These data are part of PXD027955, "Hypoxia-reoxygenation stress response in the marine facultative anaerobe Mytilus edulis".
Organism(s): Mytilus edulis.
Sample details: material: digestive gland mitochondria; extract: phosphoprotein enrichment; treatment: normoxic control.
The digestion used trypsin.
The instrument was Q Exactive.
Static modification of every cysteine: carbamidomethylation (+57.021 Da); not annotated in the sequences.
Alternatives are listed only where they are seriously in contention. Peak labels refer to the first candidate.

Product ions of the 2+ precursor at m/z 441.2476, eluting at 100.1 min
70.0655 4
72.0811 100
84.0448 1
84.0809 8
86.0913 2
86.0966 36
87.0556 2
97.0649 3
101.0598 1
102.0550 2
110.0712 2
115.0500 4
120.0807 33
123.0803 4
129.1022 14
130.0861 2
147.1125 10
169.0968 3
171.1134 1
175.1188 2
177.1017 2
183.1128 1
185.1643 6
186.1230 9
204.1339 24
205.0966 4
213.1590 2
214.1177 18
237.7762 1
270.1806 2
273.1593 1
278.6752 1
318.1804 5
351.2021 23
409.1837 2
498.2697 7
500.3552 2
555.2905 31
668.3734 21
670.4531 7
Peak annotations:
V immonium 72.0811
K-NH3 immonium 84.0809
L/I immonium 86.0966
a2 87.0556
b2 115.0500
F immonium 120.0807
y1-H2O 129.1022
y1-NH3 130.0861
y1 147.1125
int LG 171.1134
int GF-CO 177.1017
int VL-CO 185.1643
a3 186.1230
y2 204.1339
int GF 205.0966
int VL 213.1590
b3 214.1177
int GVL 270.1806
int LGF 318.1804
y3 351.2021
int GFFG 409.1837
y4 498.2697
y5 555.2905
y6 668.3734
Candidates:
#1 GGVLGFFGK (confidence 0.99)
Molecular formula: C43H64N10O10 | Theoretical neutral mass: 880.4807 Da | Matched intensity: 91% | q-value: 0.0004 | From protein: Golgi-associated plant pathogenesis-related protein 1 (MEDL_50314, A0A8S3U2W1) | Protein positions: 293-301 | Protein's organism: Mytilus edulis